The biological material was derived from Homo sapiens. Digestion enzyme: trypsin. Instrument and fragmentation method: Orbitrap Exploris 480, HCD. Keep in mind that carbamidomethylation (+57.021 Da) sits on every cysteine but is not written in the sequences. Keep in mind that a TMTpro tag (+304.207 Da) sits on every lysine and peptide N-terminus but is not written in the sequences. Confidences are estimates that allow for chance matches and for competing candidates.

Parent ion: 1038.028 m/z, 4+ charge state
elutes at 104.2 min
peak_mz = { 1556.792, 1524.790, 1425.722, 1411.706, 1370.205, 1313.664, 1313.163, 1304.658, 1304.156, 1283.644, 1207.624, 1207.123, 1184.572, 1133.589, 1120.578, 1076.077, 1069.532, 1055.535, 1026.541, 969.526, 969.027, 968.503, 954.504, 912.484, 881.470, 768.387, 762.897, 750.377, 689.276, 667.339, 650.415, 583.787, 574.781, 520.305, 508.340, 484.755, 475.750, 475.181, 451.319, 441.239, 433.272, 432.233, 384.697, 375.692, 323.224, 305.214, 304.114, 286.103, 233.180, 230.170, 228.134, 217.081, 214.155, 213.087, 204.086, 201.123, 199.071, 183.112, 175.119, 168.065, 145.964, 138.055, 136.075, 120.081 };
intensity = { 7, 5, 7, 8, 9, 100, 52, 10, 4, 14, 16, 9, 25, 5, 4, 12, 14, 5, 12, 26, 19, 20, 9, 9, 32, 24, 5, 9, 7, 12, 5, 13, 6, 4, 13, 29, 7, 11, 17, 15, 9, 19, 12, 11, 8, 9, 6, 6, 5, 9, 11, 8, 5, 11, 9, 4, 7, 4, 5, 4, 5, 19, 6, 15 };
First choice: not identified